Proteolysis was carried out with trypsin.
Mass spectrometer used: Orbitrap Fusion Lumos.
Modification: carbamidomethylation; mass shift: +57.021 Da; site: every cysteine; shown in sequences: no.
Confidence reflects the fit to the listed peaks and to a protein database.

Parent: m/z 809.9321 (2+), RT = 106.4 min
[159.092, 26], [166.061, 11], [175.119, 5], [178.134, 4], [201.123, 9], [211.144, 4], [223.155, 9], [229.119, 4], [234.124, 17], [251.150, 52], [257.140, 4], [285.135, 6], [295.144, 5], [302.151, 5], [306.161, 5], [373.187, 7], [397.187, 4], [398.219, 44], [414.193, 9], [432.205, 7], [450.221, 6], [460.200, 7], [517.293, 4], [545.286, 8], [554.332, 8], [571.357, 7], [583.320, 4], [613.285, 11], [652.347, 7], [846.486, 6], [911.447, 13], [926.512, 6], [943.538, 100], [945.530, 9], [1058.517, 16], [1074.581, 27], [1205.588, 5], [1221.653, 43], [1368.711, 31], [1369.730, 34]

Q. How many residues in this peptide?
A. 14 residues.

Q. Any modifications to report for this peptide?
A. None.

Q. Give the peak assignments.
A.
mz,ion
175.119,y1 +R
571.357,y5
846.486,y8 +GFA
943.538,y9 +P
1074.581,y10 +M
1221.653,y11 +F
1368.711,y12 +F
251.150,b2 +LH
398.219,b3 +F
545.286,b4 +F
554.332,y5-NH3
926.512,y9-NH3
223.155,a2
517.293,a4
211.144,PL internal
257.140,HF-CO internal
285.135,HF internal
295.144,FF internal
302.151,PGF internal
373.187,PGFA internal
432.205,HFF internal

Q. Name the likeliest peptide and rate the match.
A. LHFFMPGFAPLVSR [99%]
Further peaks fit a co-eluting peptide: EVWFFGLQYTDSK, 2+, precursor 810.39. Ions: b2 229.119, y4 450.221, y5 613.285, y8 911.447, y9 1058.517, y10 1205.588